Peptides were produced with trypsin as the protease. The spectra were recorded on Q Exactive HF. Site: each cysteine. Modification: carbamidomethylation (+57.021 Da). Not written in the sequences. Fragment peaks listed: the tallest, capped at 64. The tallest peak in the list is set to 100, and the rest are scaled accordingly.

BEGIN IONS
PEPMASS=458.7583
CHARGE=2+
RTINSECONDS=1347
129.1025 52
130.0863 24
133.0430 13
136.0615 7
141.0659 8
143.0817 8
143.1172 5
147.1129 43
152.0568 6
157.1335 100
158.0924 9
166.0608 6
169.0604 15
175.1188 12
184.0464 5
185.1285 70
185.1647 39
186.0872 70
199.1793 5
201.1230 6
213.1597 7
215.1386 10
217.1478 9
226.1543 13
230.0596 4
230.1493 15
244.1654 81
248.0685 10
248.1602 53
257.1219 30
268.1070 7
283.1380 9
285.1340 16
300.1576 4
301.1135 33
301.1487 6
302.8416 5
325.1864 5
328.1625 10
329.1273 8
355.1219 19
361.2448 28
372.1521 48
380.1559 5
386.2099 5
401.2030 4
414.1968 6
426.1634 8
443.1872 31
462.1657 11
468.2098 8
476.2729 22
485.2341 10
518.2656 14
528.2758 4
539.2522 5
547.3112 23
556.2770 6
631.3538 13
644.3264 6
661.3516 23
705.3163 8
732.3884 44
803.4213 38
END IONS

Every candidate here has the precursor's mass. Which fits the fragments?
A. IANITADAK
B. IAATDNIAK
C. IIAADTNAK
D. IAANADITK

D, IAANADITK.

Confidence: 0.99
Interpreted peaks: 147.1129 y1; 248.1602 y2; 361.2448 y3; 476.2729 y4; 547.3112 y5; 661.3516 y6; 732.3884 y7; 803.4213 y8; 185.1285 b2; 556.2770 b6; 129.1025 y1-H2O; 130.0863 y1-NH3; 230.1493 y2-H2O; 644.3264 y6-NH3; 157.1335 a2; 528.2758 a6; 143.0817 internal-AA; 158.0924 internal-AN-CO; 186.0872 internal-AN; 215.1386 internal-IT; 300.1576 internal-ADI; 301.1135 internal-NAD; 328.1625 internal-AANA; 372.1521 internal-ANAD; 401.2030 internal-ADIT; 414.1968 internal-NADI